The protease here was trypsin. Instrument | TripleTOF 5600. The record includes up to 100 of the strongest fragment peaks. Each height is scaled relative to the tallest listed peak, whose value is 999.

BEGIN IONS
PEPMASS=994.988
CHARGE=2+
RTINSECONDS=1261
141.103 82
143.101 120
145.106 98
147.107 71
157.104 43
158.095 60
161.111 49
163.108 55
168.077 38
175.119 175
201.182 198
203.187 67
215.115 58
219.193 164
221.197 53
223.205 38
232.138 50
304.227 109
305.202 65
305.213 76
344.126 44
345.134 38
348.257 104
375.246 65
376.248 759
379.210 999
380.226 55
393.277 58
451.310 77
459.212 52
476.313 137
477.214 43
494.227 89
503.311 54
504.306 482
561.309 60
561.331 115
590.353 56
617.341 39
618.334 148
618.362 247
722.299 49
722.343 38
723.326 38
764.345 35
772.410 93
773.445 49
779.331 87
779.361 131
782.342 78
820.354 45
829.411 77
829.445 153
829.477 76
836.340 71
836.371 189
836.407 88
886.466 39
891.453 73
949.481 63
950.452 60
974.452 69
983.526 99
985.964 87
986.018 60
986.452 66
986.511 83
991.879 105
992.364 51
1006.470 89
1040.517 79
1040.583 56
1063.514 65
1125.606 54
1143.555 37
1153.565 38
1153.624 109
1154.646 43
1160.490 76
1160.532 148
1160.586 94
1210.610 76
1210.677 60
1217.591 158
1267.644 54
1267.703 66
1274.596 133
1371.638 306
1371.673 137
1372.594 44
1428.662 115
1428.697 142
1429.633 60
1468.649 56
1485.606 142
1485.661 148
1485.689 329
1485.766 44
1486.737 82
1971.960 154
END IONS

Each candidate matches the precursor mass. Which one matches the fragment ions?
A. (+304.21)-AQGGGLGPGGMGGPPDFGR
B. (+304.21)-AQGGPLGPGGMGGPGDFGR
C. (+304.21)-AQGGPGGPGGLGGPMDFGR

Answer C: (+304.21)-AQGGPGGPGGLGGPMDFGR. Looking at matched b and y ions, we get 11 for A, 12 for B and 23 for C.

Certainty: high
Fragment annotation: {"y1-17": 158.095, "y1": 175.119, "y2-17": 215.115, "y2": 232.138, "tag ion": 305.213, "internal-PMD": 344.126, "a1": 348.257, "b1": 376.248, "y3": 379.210, "a2": 476.313, "y4-17": 477.214, "y4": 494.227, "b2": 504.306, "b3": 561.331, "a4": 590.353, "b4": 618.362, "y6": 722.343, "b6": 772.410, "y7": 779.361, "b7": 829.445, "y8": 836.371, "b9": 983.526, "y10": 1006.470, "y11": 1063.514, "b11": 1153.624, "y12": 1160.532, "y13": 1217.591, "y14": 1274.596, "y15": 1371.638, "y16": 1428.662, "y17-17": 1468.649, "y17": 1485.689}